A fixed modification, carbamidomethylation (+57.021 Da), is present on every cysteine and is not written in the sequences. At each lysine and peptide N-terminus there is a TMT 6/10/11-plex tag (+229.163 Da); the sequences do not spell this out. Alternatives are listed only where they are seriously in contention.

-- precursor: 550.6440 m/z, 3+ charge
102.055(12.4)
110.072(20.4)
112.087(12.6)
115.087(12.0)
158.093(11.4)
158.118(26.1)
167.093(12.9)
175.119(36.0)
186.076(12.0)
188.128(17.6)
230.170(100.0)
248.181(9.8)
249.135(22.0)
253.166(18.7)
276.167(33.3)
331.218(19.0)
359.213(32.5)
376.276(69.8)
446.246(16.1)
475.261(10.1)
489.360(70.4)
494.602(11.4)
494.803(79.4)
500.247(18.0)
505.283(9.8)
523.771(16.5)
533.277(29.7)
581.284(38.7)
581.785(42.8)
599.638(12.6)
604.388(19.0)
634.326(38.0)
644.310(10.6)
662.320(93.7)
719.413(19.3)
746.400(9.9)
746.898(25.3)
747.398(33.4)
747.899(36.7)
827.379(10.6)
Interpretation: Q[Deamidated]SSEIRDDIK - high
Elemental formula: C64[13C]8H122N16[15N]2O25
Theoretical neutral mass: 1648.9038 Da
Precursor mass error: +3.9 ppm
Matched intensity: 66%
Cleavages seen: 8 of 9
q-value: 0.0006
Protein match: Nebulin (Neb, A0A571BF58)
Protein positions: 4894-4903
Species: Mus musculus
Identified fragments: 376.28 = y1 +K, 489.36 = y2 +I, 604.39 = y3 +D, 719.41 = y4 +D, 494.80 = y6^2 +IR, 359.21 = b1 +Q[Deamidated], 446.25 = b2 +S, 533.28 = b3 +S, 662.32 = b4 +E, 523.77 = b7^2 +IRD, 581.28 = b8^2 +D, 644.31 = b4-H2O, 331.22 = a1, 505.28 = a3, 634.33 = a4, 500.25 = internal-IRDD, 102.06 = immonium E, 112.09 = immonium R-NH3, 230.17 = intact tag, 581.79 = b8^2 13C

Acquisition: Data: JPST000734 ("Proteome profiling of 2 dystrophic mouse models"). Origin (species): Mus musculus. Experimental condition: strain: C57BL/6 background; material: tibialis anterior muscle; health: mixed: healthy and Duchenne muscular dystrophy models; time: 16 weeks of age; multiplexed genotypes: wild type, mdx, mdx52 (3 mice each); fraction: IEF fraction 33. The sample was digested using trypsin. How were the spectra acquired? On Q Exactive, using HCD.